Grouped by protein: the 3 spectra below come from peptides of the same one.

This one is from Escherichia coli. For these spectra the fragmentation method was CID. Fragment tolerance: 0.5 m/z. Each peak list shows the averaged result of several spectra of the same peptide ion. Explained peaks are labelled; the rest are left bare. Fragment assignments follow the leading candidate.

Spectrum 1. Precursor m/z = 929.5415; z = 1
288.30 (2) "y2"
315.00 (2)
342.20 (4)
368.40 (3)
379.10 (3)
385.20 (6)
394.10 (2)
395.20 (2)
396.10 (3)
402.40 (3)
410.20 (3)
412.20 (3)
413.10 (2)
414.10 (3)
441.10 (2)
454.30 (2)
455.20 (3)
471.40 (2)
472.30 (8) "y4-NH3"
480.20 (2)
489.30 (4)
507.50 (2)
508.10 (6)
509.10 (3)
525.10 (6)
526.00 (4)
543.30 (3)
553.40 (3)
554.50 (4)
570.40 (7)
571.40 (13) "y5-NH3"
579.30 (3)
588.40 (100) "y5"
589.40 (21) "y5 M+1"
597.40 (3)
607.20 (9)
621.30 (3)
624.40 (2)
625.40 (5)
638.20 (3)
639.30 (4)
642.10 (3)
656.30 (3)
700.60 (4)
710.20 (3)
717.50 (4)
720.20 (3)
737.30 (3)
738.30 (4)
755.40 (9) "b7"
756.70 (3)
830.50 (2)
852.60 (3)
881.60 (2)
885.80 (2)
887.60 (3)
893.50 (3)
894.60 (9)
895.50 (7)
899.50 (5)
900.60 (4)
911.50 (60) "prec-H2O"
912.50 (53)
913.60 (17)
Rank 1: VLEVSNLR
Posterior probability: 99%

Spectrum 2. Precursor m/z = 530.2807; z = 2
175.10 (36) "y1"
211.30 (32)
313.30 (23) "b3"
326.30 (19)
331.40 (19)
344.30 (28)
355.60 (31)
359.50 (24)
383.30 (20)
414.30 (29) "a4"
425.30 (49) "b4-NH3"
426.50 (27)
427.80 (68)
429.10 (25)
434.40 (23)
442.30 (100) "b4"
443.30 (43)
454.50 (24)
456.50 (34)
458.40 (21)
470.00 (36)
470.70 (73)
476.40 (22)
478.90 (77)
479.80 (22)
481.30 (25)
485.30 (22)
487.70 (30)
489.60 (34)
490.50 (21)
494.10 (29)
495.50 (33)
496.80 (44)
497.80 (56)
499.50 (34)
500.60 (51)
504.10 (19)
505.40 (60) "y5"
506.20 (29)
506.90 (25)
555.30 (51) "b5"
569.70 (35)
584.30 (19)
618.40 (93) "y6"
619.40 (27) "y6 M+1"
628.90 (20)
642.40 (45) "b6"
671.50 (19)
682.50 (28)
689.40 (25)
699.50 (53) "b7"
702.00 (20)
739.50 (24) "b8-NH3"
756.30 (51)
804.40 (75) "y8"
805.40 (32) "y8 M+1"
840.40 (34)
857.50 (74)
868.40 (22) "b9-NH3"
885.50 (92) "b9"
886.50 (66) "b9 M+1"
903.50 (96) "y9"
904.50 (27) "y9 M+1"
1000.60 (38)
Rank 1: RVGELSGGER
Posterior probability: 99%

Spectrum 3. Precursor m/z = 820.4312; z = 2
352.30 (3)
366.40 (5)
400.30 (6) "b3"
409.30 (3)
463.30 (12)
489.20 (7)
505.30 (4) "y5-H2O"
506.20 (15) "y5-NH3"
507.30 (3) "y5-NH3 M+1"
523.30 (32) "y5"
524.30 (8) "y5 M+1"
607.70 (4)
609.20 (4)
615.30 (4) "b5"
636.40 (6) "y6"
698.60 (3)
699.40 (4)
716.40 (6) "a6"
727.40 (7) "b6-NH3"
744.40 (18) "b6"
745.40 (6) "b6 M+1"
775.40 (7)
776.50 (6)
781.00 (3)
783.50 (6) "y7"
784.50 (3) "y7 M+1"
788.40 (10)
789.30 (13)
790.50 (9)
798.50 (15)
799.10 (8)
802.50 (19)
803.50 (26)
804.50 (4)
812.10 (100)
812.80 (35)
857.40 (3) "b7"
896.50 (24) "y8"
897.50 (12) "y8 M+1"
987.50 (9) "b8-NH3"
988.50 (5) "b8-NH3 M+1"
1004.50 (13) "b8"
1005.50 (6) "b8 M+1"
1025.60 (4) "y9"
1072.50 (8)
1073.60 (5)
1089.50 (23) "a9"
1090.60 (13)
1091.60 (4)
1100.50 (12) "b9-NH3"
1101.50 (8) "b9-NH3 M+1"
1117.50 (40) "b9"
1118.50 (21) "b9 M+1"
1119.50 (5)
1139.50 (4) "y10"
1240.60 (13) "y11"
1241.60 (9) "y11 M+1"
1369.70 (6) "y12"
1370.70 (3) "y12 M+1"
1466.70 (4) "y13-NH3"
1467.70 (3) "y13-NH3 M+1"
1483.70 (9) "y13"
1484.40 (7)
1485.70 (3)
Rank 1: RNETNELFIPPGPR
Posterior probability: 99%

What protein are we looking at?
Energy-dependent translational throttle protein EttA (ettA, P0A9W3).

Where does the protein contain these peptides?
RNETNELFIPPGPR (305-318), VLEVSNLR (323-330), RVGELSGGER (441-450).

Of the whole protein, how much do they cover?
Sequence coverage is 6% (32 of 555 residues).